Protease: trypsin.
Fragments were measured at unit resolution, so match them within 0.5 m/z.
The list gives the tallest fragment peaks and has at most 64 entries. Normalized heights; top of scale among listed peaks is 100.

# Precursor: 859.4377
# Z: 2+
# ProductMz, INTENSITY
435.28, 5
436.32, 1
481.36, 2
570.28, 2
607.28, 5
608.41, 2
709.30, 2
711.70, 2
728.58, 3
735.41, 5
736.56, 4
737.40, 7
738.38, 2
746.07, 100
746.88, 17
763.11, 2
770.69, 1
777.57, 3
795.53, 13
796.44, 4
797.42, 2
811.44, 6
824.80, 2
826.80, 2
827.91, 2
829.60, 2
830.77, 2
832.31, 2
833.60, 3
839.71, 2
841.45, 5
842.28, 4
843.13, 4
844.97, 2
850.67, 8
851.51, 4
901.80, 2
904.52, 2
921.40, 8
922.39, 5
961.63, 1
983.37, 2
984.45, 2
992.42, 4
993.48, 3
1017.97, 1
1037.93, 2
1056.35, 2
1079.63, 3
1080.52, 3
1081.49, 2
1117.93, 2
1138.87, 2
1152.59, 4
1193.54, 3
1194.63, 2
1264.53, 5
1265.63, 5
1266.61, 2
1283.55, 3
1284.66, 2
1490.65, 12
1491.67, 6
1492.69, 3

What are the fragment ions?
y3 +FIR 435.28 | y5 +GD 607.28 | y6 +Q 735.41 | y7 +W 921.40 | y8 +A 992.42 | y10 +NS 1193.54 | y11 +A 1264.53 | y13 +PE 1490.65 | y13++ 746.07 | y14++ +V 795.53 | b12 1283.55 | b12-H2O 1265.63 | y5 iso1 608.41 | y7 iso1 922.39 | y8 iso1 993.48 | y10 iso1 1194.63 | b12 iso1 1284.66 | y13 iso1 1491.67

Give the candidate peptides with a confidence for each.
KVPEANSAWQGDFIR
Confidence: 99%